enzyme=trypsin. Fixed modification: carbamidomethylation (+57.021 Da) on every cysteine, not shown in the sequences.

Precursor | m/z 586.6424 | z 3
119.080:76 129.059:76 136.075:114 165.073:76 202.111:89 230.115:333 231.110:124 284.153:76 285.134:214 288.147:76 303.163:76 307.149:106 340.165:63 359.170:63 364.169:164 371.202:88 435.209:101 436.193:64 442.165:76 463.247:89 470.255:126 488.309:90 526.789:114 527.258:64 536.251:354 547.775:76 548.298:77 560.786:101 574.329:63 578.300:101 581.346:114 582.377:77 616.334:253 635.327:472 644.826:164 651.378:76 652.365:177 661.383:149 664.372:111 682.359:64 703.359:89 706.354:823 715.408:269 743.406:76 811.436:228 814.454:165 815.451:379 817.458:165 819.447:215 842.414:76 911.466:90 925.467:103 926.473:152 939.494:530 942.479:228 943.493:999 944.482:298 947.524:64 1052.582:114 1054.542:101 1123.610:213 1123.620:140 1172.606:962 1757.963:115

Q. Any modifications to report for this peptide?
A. No, nothing to report.

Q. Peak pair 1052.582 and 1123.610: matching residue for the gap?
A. Peak-to-peak difference 71.028; matches alanine (A), residue mass 71.037.

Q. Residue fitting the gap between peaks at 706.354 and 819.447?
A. The observed gap, 113.093, agrees with the residue mass of leucine or isoleucine (L/I), 113.084.

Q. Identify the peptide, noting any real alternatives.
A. DVRPITEQIAVTAGCK, 99%

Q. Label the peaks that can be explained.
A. {"230.115": "int. TAG", "307.149": "y2", "364.169": "y3", "371.202": "b3", "435.209": "y4", "463.247": "y13^3", "470.255": "b8^2", "526.789": "b9^2", "536.251": "y5", "581.346": "b5", "635.327": "y6", "664.372": "b6-H2O", "706.354": "y7", "811.436": "b7", "819.447": "y8", "939.494": "b8", "947.524": "y9", "1052.582": "b9", "1123.610": "b10"}